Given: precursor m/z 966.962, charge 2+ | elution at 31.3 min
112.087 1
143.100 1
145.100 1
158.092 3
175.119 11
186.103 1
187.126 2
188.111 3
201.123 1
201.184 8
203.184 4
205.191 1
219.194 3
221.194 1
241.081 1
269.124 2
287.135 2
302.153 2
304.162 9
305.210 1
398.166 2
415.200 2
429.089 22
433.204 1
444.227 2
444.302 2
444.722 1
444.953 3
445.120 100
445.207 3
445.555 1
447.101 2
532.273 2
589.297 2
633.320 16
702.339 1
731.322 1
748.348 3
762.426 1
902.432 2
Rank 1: [+42.0106]-ASK[+304.2054]EM[+15.9949]FEDTVEER
Confidence in the match: secure
Competing matches: nothing close
Formula: C74[13C]7H129N20[15N]O31S; Source protein: Histone-binding protein RBBP7 (Rbbp7, Q71UF4); Position in protein: 2-14; Neutral mass: 1931.909 Da
Identified fragments: imm R-NH3 = 112.087; y1-NH3 = 158.092; y1 = 175.119; y2-NH3 = 287.135; y2 = 304.162; intact tag = 305.210; y3-H2O = 415.200; y3 = 433.204; y4 = 532.273; y5 = 633.320; y6-NH3 = 731.322; y6 = 748.348; b4 = 762.426

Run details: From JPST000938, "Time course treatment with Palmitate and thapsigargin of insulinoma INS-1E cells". The sample was prepared from Rattus rattus. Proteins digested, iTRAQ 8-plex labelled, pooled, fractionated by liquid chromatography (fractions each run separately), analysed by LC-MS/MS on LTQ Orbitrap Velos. Sample conditions: material: INS-1E insulinoma cells; strain: INS-1E. Cleaved with trypsin. How were the spectra acquired? On LTQ Orbitrap Velos, using HCD.